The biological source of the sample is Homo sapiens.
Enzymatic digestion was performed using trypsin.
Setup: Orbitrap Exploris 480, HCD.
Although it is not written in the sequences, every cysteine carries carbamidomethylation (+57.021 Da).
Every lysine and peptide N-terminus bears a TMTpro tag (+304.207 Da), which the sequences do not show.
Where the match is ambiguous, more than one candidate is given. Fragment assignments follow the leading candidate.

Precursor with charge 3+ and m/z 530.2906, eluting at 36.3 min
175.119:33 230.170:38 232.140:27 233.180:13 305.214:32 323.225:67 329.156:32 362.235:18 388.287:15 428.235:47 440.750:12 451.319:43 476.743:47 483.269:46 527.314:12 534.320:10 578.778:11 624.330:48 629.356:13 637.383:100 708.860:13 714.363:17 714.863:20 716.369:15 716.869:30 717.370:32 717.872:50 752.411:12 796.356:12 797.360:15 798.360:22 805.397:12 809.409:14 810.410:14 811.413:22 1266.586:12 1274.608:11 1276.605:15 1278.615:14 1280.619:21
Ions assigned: 637.383 y3, 624.330 b3, 476.743 b6(2+), 483.269 y6(2+), 451.319 y1, 305.214 cleaved tag, 329.156 internal DGR, 362.235 b1, 752.411 y4
Rank 1: GFDGRN[+0.9840]GEK, 99%
Modifications: deamidation on N6 | Molecular formula: C56[13C]14H111N15[15N]4O22 | Monoisotopic mass: 1587.8502 Da | Precursor mass error: -0.2 ppm | Share of listed intensity explained: 36% | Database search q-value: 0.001 | Source protein: Collagen alpha-1(III) chain (COL3A1, P02461) | Observed mass: 1587.850 Da